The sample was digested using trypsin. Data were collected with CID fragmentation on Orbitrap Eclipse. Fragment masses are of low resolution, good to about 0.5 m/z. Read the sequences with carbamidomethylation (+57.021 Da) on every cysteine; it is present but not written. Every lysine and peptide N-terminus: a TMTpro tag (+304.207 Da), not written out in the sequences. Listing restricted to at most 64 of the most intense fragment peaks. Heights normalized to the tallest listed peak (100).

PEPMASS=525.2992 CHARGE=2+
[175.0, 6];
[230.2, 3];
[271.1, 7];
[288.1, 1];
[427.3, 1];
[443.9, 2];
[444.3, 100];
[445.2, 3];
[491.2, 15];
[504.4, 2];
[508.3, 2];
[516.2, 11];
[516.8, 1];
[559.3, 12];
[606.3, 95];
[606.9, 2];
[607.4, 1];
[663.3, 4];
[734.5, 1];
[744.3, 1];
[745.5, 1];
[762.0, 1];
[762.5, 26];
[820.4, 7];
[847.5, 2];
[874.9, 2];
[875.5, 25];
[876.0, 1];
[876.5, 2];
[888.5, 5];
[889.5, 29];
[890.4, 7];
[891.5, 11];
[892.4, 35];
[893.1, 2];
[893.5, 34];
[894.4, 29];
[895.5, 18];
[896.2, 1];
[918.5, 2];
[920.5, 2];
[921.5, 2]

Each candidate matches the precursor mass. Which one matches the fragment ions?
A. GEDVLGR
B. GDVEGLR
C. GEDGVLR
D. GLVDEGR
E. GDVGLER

The answer is C.

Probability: 0.99
Peak labels: 175.0: y1, 444.3: y4, 445.2: y4 13C, 491.2: b2, 516.2: p-H2O 2+, 559.3: y5, 606.3: b3, 663.3: b4, 762.5: b5, 875.5: b6